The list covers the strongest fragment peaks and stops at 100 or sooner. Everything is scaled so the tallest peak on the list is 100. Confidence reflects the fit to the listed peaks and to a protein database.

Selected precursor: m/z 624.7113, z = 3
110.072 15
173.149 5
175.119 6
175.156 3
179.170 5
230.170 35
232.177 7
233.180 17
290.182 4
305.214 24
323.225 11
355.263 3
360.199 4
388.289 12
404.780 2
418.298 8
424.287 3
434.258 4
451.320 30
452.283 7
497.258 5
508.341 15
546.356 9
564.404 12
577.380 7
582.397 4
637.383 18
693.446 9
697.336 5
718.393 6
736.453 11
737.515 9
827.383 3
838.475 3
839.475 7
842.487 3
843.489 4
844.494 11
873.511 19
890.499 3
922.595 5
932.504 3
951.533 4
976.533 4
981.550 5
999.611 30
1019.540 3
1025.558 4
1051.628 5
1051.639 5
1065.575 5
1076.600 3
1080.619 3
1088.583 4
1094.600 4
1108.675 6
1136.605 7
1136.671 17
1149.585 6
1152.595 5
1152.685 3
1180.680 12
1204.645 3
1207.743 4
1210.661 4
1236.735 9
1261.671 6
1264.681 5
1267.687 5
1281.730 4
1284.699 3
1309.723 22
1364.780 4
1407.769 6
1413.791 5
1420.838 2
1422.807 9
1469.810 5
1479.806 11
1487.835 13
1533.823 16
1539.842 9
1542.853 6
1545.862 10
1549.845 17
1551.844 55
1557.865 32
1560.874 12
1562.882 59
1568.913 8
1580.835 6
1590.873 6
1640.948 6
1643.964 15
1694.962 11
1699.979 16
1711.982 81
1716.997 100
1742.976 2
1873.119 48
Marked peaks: 110.072 immonium H, 305.214 intact tag, 424.287 a1, 451.320 y1, 452.283 b1, 508.341 y2, 637.383 y3, 736.453 y4, 873.511 y5, 999.611 b3, 1108.675 a4, 1136.671 b4, 1364.780 b6, 1420.838 y7
Top candidate: (tmtpro)-FK(tmtpro)DHVEGK(tmtpro)
Estimated probability: 0.90
Other candidates: -
Modifications: a TMTpro tag on the N-terminus, a TMTpro tag on K2 and a TMTpro tag on K8
Molecular formula: C67[13C]21H141N15[15N]6O22
Calculated monoisotopic mass: 1871.1087 Da
Mass error: +1.8 ppm
Cleavages seen: 6 of 7
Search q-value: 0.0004
From protein: Aminopeptidase (NPEPPS, A0A9F2KV83)
Position in protein: 685-692
Protein's organism: Python bivittatus
Neutral mass: 1871.112 Da
Stretches of unproven order: K2-D3

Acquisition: organism=Python bivittatus. Recorded for this sample: material: heart ventricle tissue; mixed: pooled feeding timepoints (TMT multiplex). Digest: trypsin. MS used: Q Exactive HF-X. Peaks come from MaxQuant's processed lists, in which most multiply charged fragments are given as 1+.